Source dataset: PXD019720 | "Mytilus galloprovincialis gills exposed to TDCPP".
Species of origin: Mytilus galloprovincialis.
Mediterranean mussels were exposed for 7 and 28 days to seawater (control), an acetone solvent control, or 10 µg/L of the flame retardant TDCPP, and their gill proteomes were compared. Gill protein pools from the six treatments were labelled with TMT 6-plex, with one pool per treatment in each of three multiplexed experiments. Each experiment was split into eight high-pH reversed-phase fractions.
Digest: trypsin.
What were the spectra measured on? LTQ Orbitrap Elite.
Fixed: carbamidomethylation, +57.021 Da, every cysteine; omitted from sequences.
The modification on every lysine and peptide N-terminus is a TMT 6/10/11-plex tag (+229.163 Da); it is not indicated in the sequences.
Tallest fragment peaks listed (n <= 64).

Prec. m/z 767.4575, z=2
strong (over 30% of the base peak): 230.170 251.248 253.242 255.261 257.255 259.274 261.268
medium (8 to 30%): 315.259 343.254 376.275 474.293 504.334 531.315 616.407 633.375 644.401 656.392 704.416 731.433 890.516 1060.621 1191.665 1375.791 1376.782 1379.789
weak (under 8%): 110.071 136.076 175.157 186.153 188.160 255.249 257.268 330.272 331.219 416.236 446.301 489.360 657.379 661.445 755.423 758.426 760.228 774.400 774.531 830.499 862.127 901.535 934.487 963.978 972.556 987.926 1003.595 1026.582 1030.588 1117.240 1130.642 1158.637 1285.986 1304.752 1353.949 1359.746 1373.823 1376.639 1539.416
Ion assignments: 376.28 y1 +K | 504.33 y2 +Q | 633.38 y3 +E | 704.42 y4 +A | 890.52 y6 +SV | 1003.60 y7 +I | 1060.62 y8 +G | 1191.67 y9 +M | 343.25 b1 +L | 474.29 b2 +M | 531.32 b3 +G | 644.40 b4 +I | 731.43 b5 +S | 830.50 b6 +V | 901.54 b7 +A | 1030.59 b8 +E | 1158.64 b9 +Q | 315.26 a1 | 446.30 a2 | 616.41 a4 | 1130.64 a9 | 230.17 tag ion
Leading candidate: LMGISVAEQK, probability 99%
Modified residues: only the fixed ones
Monoisotopic mass: 1532.9002 Da
Explained intensity: 32%
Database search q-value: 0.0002
Order taken from the database: none